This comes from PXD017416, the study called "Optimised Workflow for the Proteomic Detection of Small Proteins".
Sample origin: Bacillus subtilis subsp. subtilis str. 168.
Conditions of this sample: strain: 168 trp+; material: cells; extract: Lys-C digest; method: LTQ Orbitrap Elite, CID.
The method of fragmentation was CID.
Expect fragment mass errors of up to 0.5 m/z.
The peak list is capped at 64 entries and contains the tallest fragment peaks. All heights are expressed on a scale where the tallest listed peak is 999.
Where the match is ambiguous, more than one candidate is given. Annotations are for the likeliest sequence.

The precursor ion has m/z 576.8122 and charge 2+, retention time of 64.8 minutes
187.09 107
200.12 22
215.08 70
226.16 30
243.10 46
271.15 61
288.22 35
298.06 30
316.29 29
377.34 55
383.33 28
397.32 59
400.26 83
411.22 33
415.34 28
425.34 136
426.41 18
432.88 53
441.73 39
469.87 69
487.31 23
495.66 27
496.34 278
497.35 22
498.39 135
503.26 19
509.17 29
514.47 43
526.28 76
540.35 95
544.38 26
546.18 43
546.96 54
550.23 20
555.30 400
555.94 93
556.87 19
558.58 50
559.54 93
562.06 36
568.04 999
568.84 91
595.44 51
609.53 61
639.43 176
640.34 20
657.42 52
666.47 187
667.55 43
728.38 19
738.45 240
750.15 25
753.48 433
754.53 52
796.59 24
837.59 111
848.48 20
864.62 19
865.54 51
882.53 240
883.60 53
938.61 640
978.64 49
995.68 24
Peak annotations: 568.04 is prec-H2O++ | 753.48 is y7 | 496.34 is y4 | 882.53 is y8 | 666.47 is y6 | 639.43 is b6-H2O | 425.34 is y3 | 498.39 is y9++ | 400.26 is b3 | 526.28 is b5-H2O | 609.53 is y5 | 271.15 is b2 | 377.34 is y7++ | 883.60 is y8 isotope | 754.53 is y7 isotope | 657.42 is b6 | 667.55 is y6 isotope | 288.22 is y2 | 383.33 is b3-NH3 | 544.38 is b5 | 995.68 is y9 | 487.31 is b4 | 497.35 is y4 isotope | 848.48 is b8-NH3 | 728.38 is b7 | 864.62 is y8-H2O | 426.41 is y3 isotope
Ranking:
  (carb)-NIESGIAHIR 85%
  something unlisted 15%
Modifications: carbamylation on the N-terminus | Formula: C48H81N17O16 | Monoisotopic mass: 1151.6047 Da | Explained intensity: 53% | Bonds covered: 8 of 9 | Protein: Small ribosomal subunit protein uS11 (rpsK, P04969) | Measured neutral mass: 1151.610 Da